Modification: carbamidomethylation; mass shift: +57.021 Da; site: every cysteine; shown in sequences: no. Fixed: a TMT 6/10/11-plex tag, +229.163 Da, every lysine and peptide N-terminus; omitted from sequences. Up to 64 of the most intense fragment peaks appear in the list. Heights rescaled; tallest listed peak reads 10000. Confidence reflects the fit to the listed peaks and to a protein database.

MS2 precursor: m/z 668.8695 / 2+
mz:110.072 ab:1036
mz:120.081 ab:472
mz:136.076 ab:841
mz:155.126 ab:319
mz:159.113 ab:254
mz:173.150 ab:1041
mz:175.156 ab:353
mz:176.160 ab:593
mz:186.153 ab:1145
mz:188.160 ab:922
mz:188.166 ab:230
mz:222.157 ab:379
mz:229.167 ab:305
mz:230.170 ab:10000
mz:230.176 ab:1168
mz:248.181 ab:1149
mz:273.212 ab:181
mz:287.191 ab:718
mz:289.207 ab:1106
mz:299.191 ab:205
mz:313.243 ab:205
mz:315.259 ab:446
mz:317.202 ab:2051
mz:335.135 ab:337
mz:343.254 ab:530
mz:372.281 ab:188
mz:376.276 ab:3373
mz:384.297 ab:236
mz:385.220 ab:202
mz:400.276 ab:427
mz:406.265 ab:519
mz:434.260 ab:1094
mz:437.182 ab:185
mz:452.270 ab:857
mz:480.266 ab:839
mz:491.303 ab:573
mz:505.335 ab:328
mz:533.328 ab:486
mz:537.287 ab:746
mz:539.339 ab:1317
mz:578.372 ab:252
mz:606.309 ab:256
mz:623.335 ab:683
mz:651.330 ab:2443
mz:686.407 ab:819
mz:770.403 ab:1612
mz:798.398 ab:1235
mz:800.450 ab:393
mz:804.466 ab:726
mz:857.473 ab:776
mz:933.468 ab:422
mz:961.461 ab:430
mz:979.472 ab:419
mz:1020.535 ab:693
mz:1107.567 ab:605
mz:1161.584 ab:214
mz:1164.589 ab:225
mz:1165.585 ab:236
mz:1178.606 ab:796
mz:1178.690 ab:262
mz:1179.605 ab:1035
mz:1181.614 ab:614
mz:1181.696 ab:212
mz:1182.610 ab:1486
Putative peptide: SYGNFYK
Match confidence: 99%
Modifications: only the fixed ones; Elemental formula: C58[13C]8H95N11[15N]2O16; Share of listed intensity explained: 58%; Bond coverage: 6 of 6; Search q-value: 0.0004; Protein: 3'-5' exoribonuclease 1 (ERI1, Q8IV48); Organism: Homo sapiens; Observed mass: 1335.724 Da; Order not shown by the fragments: none
Fragment annotation: 230.170 = whole tag, 376.276 = y1, 651.330 = b4, 317.202 = b1, 770.403 = a5, 539.339 = y2, 798.398 = b5, 289.207 = a1, 452.270 = a2, 136.076 = imm(Y), 480.266 = b2, 686.407 = y3, 857.473 = y5, 537.287 = b3, 1020.535 = y6, 623.335 = a4, 120.081 = imm(F), 961.461 = b6, 933.468 = a6, 800.450 = y4, 335.135 = int. YGN

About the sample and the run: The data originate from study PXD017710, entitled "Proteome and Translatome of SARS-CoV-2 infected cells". organism=Homo sapiens. Human cells were infected with SARS-CoV-2 and their proteome and translatome were profiled at 2, 6, 10 and 24 hours after infection. Samples were multiplexed with TMT labelling, with a bridge channel of control sample, and the pooled multiplex was fractionated by high-pH reversed-phase chromatography. Recorded for this sample: run type: fraction series; material: cells; fraction: 5. Digestion protease: trypsin. MS/MS on Q Exactive HF, fragmentation by HCD.